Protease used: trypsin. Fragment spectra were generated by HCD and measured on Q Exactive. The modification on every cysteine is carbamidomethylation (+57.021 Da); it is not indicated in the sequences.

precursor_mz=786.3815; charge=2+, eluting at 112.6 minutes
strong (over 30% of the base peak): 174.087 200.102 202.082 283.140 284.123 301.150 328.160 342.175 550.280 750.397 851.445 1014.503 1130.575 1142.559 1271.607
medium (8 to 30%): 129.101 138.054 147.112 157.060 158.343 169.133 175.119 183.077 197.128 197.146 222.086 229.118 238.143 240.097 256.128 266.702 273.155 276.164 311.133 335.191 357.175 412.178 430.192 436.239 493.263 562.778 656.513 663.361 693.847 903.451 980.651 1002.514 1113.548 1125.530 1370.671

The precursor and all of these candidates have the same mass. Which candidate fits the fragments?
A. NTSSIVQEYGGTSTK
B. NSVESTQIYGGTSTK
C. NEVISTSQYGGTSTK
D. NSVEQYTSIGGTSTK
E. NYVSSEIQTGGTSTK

Select D (NSVEQYTSIGGTSTK). Number of matched b and y ions: 6 for A, 12 for B, 6 for C, 15 for D and 5 for E.

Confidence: 0.99
What each peak is: y1 +K (147.112); y3 +ST (335.191); y4 +T (436.239); y5 +G (493.263); y6 +G (550.280); y7 +I (663.361); y8 +S (750.397); y9 +T (851.445); y10 +Y (1014.503); y11 +Q (1142.559); y12 +E (1271.607); y13 +V (1370.671); b2 +NS (202.082); b3 +V (301.150); b4 +E (430.192); y1-H2O (129.101); y11-NH3 (1125.530); y11-H2O++ (562.778); b3-H2O (283.140); b3-NH3 (284.123); b4-H2O (412.178); a2 (174.087); a3 (273.155); int VE (229.118); int VEQ (357.175)